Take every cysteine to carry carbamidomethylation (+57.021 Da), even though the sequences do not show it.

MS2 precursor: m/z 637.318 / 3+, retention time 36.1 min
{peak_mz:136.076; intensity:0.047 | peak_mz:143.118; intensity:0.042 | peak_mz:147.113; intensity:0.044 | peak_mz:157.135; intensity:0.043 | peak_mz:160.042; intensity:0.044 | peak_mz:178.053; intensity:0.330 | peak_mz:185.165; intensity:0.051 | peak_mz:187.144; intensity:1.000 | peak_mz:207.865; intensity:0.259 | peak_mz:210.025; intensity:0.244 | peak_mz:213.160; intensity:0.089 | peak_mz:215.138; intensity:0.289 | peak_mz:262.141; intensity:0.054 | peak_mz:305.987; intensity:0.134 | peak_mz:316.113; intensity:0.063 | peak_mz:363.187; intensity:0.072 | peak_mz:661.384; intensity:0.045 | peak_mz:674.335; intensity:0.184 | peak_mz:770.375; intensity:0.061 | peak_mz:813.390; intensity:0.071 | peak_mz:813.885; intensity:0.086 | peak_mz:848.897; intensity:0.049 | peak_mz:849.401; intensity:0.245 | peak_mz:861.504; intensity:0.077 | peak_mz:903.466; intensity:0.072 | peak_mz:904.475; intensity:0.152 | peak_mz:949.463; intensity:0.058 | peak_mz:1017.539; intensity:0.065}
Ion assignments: 147.113 y1; 262.141 y2; 363.187 y3; 674.335 y6; 903.466 y8; 215.138 b2; 187.144 a2; 136.076 imm(Y)
Matches:
#1 TLASGADDYITKPVDTDK [good]
Formula: C82H132N20O32
Calculated mass: 1908.9317 Da
Bond coverage: 6 of 17
Protein match: Circadian input-output histidine kinase CikA (RAM_34820, A0A9R0P368)
Taxon: Amycolatopsis mediterranei
Precursor neutral mass: 1908.932 Da

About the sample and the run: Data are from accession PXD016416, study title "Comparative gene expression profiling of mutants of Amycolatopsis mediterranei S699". In terms of species, the sample is from Amycolatopsis mediterranei S699. The sample: material: cells. The enzyme used for digestion was trypsin. Recorded on Q Exactive.